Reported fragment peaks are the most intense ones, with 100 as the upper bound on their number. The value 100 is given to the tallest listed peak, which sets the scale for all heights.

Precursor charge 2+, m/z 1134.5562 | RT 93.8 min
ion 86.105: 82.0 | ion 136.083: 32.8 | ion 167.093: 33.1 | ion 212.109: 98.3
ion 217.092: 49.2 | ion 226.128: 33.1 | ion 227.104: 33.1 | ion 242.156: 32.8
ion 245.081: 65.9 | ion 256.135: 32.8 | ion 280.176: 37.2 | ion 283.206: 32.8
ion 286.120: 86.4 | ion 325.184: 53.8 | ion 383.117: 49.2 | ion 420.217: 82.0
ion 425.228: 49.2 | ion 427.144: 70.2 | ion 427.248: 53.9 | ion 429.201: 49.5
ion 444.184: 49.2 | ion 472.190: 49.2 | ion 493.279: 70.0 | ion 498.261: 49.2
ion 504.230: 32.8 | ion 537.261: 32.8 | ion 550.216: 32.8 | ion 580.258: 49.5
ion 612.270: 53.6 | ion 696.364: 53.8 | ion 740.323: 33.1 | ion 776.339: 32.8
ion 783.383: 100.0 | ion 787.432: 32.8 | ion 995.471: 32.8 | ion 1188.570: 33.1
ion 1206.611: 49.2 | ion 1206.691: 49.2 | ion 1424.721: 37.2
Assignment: DESSAILQAFPNLVSYIEGSK, probable
Molecular formula: C101H158N24O35
Monoisotopic mass: 2267.1321 Da
Error: -15.1 ppm
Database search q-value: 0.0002
Protein match: Bifunctional enzyme IspD/IspF (ispDF, A0AAE7ASN1)
Protein's organism: Helicobacter pylori
Order not fixed by the main ion series: D1-E2, S3-Q8, A9-V14, Y16-I17, E18-K21
Peak assignments:
245.081	b2
420.217	y4
696.364	y6
783.383	y7
1424.721	y13

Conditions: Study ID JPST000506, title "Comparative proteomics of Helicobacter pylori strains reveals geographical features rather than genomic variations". Experimental condition: organism: Helicobacter pylori. Digestion: trypsin.